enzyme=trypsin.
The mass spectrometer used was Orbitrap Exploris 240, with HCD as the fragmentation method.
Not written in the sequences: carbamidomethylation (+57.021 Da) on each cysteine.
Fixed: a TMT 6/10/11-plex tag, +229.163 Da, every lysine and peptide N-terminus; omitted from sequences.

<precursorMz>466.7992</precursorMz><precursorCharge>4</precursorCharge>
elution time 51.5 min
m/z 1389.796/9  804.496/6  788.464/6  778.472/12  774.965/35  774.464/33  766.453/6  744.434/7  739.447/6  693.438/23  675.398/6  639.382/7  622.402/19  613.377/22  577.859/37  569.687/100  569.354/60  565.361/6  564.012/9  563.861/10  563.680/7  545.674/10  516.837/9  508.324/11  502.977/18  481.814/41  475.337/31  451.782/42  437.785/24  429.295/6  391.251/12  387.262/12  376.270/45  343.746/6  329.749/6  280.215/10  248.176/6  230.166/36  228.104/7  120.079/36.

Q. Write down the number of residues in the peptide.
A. It has 10 residues.

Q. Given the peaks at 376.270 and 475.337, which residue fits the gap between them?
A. Measured gap 99.067 versus residue mass 99.068: a match to valine (V).

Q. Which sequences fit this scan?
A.
- KVSELRAFVK | 99%

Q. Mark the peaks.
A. {"F immonium": 120.079, "intact tag": 230.166, "b2(2+)": 343.746, "y1": 376.270, "b3(2+)": 387.262, "b6(3+)": 391.251, "b4(2+)": 451.782, "y2": 475.337, "y6(2+)": 481.814, "b5(2+)": 508.324, "b6-NH3(2+)": 577.859, "b7-NH3(2+)": 613.377, "y3": 622.402, "y9(2+)": 639.382, "y4": 693.438}

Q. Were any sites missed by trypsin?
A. Yes, 2; the enzyme did not cut after K1 and R6.

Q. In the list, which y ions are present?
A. y1, y2, y3, y4, y6 and y9.

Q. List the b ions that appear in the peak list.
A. b2, b3, b4, b5 and b6.

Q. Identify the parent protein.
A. Hsc70-interacting protein (St13, Q99L47), residues 5 to 14.